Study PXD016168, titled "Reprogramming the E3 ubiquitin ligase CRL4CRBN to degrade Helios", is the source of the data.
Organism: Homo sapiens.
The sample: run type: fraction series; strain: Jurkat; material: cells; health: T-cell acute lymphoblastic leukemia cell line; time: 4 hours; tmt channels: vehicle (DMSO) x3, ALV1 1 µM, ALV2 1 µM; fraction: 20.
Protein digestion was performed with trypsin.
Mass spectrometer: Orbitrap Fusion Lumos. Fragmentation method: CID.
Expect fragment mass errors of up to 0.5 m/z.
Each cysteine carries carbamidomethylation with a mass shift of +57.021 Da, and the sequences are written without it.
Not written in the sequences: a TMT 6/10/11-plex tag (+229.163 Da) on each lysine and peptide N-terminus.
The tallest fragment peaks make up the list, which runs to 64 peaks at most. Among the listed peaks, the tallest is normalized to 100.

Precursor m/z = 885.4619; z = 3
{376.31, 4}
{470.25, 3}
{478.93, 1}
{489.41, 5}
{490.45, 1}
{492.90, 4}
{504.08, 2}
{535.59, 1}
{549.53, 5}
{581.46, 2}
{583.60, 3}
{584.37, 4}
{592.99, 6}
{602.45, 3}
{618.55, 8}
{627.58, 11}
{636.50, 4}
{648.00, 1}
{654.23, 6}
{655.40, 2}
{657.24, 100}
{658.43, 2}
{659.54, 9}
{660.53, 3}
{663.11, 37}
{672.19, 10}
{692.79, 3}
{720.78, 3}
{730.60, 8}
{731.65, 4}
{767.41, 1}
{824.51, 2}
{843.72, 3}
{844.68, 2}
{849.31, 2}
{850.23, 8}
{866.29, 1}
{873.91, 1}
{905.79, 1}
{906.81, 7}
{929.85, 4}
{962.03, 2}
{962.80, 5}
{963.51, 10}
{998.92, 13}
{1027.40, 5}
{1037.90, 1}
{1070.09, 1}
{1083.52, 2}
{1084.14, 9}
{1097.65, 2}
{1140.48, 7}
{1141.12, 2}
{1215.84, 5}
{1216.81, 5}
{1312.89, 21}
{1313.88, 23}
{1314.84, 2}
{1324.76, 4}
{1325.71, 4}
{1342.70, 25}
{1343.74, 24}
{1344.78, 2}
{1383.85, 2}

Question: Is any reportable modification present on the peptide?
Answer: No modifications to list.

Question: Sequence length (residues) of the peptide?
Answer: A total of 21 residues.

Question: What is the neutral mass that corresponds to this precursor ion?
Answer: The calculation (m/z − 1.00728) × 3 returns 2653.364 Da.

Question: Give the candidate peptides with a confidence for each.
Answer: {"VDHGEGCLSSAPPCDIAGLLK": "99%"}

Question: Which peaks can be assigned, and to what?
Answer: 376.31 (y1), 489.41 (y2), 602.45 (y3), 659.54 (y4), 730.60 (y5), 843.72 (y6), 1215.84 (y9), 1312.89 (y10), 657.24 (y10++), 1383.85 (y11), 824.51 (b6), 492.90 (b7++), 549.53 (b8++), 592.99 (b9++), 636.50 (b10++), 1342.70 (b11), 672.19 (b11++), 998.92 (b17++), 1083.52 (b19++), 627.58 (b10-H2O++), 1324.76 (b11-H2O), 663.11 (b11-H2O++), 490.45 (y2 13C), 660.53 (y4 13C), 731.65 (y5 13C), 844.68 (y6 13C), 1325.71 (b11-H2O 13C), 1343.74 (b11 13C)